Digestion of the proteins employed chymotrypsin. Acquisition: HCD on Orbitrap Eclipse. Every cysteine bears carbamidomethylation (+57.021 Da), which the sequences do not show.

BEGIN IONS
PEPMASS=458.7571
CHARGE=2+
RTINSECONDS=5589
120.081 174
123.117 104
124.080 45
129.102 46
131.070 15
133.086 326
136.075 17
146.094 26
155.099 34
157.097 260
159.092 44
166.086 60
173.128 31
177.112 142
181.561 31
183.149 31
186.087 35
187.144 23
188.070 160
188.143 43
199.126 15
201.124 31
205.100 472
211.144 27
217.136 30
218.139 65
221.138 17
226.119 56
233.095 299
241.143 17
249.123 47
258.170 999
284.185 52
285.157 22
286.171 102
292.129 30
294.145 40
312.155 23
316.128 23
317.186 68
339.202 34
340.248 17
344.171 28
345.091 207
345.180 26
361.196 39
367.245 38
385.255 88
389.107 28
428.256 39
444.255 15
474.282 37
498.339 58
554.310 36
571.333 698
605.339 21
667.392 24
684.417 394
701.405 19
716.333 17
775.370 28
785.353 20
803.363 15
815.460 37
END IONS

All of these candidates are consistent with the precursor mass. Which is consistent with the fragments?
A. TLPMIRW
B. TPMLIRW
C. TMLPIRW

C, which is TMLPIRW.

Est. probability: 99%
Annotated peaks: 205.100 (y1 +W), 361.196 (y2 +R), 474.282 (y3 +I), 571.333 (y4 +P), 286.171 (y4 2+), 684.417 (y5 +L), 815.460 (y6 +M), 233.095 (b2 +TM), 344.171 (y2-NH3), 554.310 (y4-NH3), 667.392 (y5-NH3), 367.245 (int. PIR), 159.092 (imm. W)